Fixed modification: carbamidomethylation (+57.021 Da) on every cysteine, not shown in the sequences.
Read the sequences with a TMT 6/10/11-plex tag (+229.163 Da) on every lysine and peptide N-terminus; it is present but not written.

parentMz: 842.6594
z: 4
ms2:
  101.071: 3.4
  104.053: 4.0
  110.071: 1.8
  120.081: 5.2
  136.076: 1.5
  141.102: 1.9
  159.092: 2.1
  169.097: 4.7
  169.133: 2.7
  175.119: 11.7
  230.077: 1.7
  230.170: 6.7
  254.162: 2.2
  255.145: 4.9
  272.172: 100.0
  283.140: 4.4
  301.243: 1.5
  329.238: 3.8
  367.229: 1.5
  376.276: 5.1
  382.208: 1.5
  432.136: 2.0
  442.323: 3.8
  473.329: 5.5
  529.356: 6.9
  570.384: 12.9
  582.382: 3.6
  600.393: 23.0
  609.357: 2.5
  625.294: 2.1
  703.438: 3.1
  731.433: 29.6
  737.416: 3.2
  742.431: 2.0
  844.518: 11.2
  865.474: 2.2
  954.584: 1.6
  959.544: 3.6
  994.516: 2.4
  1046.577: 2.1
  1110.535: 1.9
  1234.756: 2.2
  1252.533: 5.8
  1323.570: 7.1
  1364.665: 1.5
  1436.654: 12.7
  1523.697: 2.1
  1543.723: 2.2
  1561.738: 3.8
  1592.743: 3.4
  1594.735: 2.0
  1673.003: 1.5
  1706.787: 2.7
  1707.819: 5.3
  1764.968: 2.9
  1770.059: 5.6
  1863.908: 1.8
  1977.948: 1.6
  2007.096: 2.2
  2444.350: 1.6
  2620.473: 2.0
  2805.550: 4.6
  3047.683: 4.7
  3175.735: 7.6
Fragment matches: 175.12 -> y1, 272.17 -> y2, 1523.70 -> y14, 1594.74 -> y15, 1707.82 -> y16, 1863.91 -> y18, 1977.95 -> y19, 329.24 -> b1, 442.32 -> b2, 529.36 -> b3, 600.39 -> b4, 731.43 -> b5, 844.52 -> b6, 959.54 -> b7, 1046.58 -> b8, 1561.74 -> b13, 254.16 -> y2-H2O, 255.15 -> y2-NH3, 582.38 -> b4-H2O, 1543.72 -> b13-H2O, 301.24 -> a1, 703.44 -> a5, 230.08 -> internal-ND, 432.14 -> internal-N[+0.9840]SND, 104.05 -> imm. M, 136.08 -> imm. Y, 159.09 -> imm. W, 230.17 -> cleaved tag
Rank 1: VLSAMIN[+0.9840]SNDDNGVLAGNWSGTYTGGRDPR [confident]
Mods: deamidation on N7; Chemical formula: C139[13C]4H224N41[15N]O50S; Precursor mass error: -0.5 ppm; Intensity explained: 64%; Bond coverage: 16 of 29; Protein's organism: Homo sapiens; Order not shown by the fragments: N9-D11, G17-D28

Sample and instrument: Taxon: Homo sapiens. Sample conditions: material: esophageal biopsy; multiplexed: Barrett's esophagus, paired adjacent normal and non-Barrett's control biopsies. Proteolytic enzyme: trypsin. Instrument used: Q Exactive HF-X. Where isotope peaks gave a fragment's charge, it was converted to its singly charged m/z.